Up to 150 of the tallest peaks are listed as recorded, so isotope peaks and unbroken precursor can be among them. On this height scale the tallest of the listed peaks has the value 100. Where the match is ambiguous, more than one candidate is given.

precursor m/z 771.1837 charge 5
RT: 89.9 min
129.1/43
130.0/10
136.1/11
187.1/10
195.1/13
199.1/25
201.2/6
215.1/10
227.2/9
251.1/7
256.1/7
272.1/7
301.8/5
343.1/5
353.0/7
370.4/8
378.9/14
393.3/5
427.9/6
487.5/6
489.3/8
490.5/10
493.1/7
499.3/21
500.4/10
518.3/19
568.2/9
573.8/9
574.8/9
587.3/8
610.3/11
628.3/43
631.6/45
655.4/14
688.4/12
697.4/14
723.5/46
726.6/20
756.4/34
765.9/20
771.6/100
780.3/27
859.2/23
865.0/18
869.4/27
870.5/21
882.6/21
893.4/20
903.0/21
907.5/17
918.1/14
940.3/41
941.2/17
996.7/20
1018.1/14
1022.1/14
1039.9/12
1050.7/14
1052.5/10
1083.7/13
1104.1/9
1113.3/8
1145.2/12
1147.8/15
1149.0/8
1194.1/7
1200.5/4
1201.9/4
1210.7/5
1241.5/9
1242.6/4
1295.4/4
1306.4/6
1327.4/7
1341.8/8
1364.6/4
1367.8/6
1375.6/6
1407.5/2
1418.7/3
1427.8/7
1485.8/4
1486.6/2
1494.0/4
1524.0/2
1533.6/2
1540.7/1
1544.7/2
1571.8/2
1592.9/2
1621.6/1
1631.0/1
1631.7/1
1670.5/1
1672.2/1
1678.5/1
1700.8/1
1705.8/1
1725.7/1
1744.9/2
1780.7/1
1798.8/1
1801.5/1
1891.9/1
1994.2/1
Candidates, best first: {"LLGHWEDSAHDLAIACKLDYDEDASTLLKEVQPR": "99%"}
Intensity explained: 38%; Source protein: MGC78939 protein (st13.S, Q6DEC8); Residues: 192-225; Organism: Xenopus laevis; Residues whose order the peaks leave open: G3-H10, L12-A13, A15-K17, L18-D19, Y20-D21, E22-D23, T26-L27, V31-Q32, P33-R34
Assigned peaks: 136.1 = Y immonium, 199.1 = a2+, 227.2 = b2+, 256.1 = a3+, 272.1 = y2+, 378.9 = y6++, 393.3 = a4+, 499.3 = y4+, 573.8 = b10++, 610.3 = y5-H2O+, 628.3 = y5+, 631.6 = b11++, 723.5 = b13++, 756.4 = y6+, 780.3 = b14++, 869.4 = y7+, 882.6 = y15++, 903.0 = y24+++, 996.7 = y17++, 1083.7 = y9+, 1147.8 = y20++, 1241.5 = y11+, 1242.6 = y11+ isotope, 1306.4 = b23++, 1341.8 = b24++, 1485.8 = y13+, 1486.6 = y13+ isotope, 1540.7 = b14-H2O+

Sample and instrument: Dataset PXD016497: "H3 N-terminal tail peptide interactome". The material is from Xenopus laevis. Recorded for this sample: material: egg extract; extract: biotinylated H3.3 N-terminal tail peptide pull-down, streptavidin beads. Proteolysis was carried out with trypsin. Tandem mass spectra were obtained on Orbitrap Fusion by means of HCD fragmentation. Low-resolution MS/MS; allow 0.5 m/z on fragment masses.